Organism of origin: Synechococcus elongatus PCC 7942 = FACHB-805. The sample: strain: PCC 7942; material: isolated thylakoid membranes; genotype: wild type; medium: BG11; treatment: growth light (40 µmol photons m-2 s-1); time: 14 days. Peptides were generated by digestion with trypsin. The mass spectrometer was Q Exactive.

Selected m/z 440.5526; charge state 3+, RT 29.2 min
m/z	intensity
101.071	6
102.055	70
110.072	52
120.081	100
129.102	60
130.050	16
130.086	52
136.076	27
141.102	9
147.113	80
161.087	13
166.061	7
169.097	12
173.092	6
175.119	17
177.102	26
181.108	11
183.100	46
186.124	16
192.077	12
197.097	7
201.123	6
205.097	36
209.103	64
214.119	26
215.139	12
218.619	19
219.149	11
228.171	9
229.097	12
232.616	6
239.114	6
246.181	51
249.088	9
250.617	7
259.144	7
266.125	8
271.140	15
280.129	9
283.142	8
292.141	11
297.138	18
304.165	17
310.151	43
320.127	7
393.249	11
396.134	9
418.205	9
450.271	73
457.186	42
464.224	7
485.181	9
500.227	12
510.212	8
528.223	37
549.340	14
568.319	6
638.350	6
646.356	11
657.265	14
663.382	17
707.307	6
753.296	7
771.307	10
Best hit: AHTM[Oxidation]AENVGFVK
P(correct): 99%
Mods: oxidation on M4
Theoretical neutral mass: 1318.6340 Da
Mass error: +1.5 ppm
Matched intensity: 77%
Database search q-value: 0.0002
Protein: heme oxygenase (biliverdin-producing) (Synpcc7942_1858, Q9Z3G6)
Taxon: Synechococcus elongatus
Residues the ladder does not order: A1-H2
Marked peaks: immonium E 102.055 | immonium H 110.072 | immonium F 120.081 | y1-H2O 129.102 | y1-NH3 130.086 | y1 147.113 | internal-GF-CO 177.102 | a2 181.108 | internal-NV-CO 186.124 | internal-GF 205.097 | b2 209.103 | internal-NV 214.119 | y2-H2O 228.171 | b4 2+ 229.097 | internal-HT 239.114 | y2 246.181 | internal-TM[Oxidation] 249.088 | internal-NVG 271.140 | b3-H2O 292.141 | internal-VGF 304.165 | b3 310.151 | internal-TM[Oxidation]A 320.127 | y3 393.249 | internal-NVGF 418.205 | y4 450.271 | b4 457.186 | b5-CH4SO 464.224 | a5 500.227 | b5-H2O 510.212 | b5 528.223 | y5 549.340 | y6-NH3 646.356 | b6 657.265 | y6 663.382 | b7-CH4SO 707.307 | b7-H2O 753.296 | b7 771.307